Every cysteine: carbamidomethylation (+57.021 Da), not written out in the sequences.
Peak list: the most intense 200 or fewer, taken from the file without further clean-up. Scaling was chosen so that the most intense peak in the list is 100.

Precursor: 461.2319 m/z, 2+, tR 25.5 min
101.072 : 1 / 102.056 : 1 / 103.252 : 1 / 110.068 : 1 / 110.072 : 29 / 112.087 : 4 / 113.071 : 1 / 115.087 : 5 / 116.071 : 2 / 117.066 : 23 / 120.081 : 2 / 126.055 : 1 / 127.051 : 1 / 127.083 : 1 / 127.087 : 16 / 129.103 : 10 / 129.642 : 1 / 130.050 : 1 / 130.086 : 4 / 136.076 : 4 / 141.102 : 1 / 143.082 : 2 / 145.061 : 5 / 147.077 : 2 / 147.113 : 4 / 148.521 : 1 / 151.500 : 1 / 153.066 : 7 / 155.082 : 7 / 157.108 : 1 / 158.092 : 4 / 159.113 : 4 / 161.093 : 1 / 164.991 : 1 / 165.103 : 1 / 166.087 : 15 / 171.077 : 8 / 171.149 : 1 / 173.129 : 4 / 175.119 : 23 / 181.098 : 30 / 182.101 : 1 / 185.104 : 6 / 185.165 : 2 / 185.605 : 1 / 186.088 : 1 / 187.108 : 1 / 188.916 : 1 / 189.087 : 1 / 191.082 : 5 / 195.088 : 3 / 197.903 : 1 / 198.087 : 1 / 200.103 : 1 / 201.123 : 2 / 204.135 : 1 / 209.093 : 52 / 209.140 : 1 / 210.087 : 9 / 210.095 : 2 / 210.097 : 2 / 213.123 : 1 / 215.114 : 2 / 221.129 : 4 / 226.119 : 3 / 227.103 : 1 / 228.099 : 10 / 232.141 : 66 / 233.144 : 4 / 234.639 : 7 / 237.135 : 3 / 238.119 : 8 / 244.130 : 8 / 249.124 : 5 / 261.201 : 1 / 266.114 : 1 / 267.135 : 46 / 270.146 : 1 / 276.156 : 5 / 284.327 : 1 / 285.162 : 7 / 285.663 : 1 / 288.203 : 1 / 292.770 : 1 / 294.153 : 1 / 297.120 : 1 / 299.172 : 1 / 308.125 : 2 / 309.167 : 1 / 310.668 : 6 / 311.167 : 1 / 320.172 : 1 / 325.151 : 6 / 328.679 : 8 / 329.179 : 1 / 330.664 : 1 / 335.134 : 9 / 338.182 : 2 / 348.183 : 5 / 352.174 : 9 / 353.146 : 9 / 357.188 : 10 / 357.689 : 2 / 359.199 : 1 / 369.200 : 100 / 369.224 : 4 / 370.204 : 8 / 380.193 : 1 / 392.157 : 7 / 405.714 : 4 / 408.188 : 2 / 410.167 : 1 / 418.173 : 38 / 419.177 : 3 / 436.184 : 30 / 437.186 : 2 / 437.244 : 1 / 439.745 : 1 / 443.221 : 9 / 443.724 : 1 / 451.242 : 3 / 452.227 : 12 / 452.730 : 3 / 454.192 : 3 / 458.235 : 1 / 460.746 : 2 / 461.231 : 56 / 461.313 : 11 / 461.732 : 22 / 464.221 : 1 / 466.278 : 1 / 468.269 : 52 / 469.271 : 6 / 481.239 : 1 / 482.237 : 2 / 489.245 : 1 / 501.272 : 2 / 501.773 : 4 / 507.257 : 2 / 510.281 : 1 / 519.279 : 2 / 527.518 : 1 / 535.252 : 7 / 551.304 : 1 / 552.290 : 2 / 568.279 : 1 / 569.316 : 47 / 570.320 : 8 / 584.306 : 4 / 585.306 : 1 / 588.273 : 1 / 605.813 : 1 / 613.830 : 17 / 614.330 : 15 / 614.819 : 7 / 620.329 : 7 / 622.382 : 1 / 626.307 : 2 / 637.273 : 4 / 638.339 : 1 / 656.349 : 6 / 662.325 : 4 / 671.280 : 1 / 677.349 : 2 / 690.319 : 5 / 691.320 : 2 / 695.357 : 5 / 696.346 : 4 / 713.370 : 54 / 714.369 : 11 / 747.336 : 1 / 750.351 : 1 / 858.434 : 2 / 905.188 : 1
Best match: [-17.0265]-QPGSTVHGR (very strong)
Calculated monoisotopic mass: 920.4464 Da
Matched intensity: 70%
From protein: Filaggrin-2 (FLG2, Q5D862)
Location: 2285-2293
Order not shown by the fragments: none
Marked peaks: 101.072 imm. Q, 110.072 imm. H, 112.087 imm. R-17, 117.066 internal GS-28, 127.051 internal GS-18, 127.087 internal PG-28, 145.061 internal GS, 155.082 internal PG, 157.108 y1-18, 158.092 y1-17, 161.093 internal ST-28, 171.077 internal ST-18, 173.129 internal TV-28, 175.119 y1, 181.098 a2, 182.101 a2 isotope, 189.087 internal ST, 191.082 b2-18, 195.088 internal HG, 201.123 internal TV, 209.093 b2, 209.140 internal VH-28, 210.095 b2 isotope, 215.114 y2-17, 232.141 y2, 233.144 y2 isotope, 234.639 y4(2+), 237.135 internal VH, 238.119 a3, 266.114 b3, 276.156 y5-18(2+), 285.162 y5(2+), 285.663 y5(2+) isotope, 320.172 internal TVH-18, 325.151 a4, 328.679 y6(2+), 329.179 y6(2+) isotope, 335.134 b4-18, 338.182 internal TVH, 348.183 y7-18(2+), 352.174 y3-17, 353.146 b4, 357.188 y7(2+), 357.689 y7(2+) isotope, 369.200 y3, 370.204 y3 isotope, 405.714 y8(2+), 436.184 b5-18, 437.186 b5-18 isotope, 451.242 y4-17, 452.227 parent-18(2+), 452.730 parent-18(2+) isotope, 454.192 b5, 461.231 parent(2+), 461.732 parent(2+) isotope, 468.269 y4, 469.271 y4 isotope, 535.252 b6-18, 551.304 y5-18, 552.290 y5-17, 569.316 y5, 570.320 y5 isotope, 638.339 y6-18, 656.349 y6, 662.325 a7, 690.319 b7, 691.320 b7 isotope, 695.357 y7-18, 696.346 y7-17, 713.370 y7, 714.369 y7 isotope, 747.336 b8

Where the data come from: The sample comes from Homo sapiens. Conditions of this sample: material: stimulated saliva; extract: LysC and trypsin digest; method: nano-LC C18 reversed phase, Q Exactive HF, top12 DDA HCD. Protein digestion was performed with trypsin. Fragmentation was done with HCD.